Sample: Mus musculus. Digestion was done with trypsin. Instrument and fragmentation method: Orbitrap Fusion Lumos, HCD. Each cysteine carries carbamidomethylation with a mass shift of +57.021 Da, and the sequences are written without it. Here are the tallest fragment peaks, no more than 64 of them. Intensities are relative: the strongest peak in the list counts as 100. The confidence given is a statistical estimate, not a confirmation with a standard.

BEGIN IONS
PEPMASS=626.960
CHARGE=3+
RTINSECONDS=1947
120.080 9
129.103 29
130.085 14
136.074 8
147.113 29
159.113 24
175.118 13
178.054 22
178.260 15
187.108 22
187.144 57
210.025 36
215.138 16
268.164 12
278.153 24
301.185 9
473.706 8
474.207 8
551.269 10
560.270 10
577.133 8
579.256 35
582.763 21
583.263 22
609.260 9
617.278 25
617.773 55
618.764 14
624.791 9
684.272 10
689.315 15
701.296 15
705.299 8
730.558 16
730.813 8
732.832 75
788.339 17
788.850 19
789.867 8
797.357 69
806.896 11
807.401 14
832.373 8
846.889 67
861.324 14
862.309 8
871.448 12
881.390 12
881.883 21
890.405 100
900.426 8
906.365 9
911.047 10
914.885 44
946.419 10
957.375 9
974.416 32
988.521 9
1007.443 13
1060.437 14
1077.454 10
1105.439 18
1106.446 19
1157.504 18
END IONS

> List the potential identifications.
{"VSVESEESYSHWQRR": "99%"}

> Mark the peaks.
136.074 immonium Y, 159.113 a2, 175.118 y1, 187.108 b2, 268.164 b3-H2O, 551.269 y8-H2O++, 560.270 y8++, 617.773 b11++, 624.791 y9++, 689.315 y10++, 732.832 y11++, 788.339 y12-H2O++, 788.850 y12-NH3++, 797.357 y12++, 846.889 y13++, 881.390 y14-H2O++, 881.883 y14-NH3++, 890.405 y14++

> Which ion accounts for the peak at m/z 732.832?
m/z 732.832 corresponds to y11++, i.e. the last 11 residues (SEESYSHWQRR), charge 2+.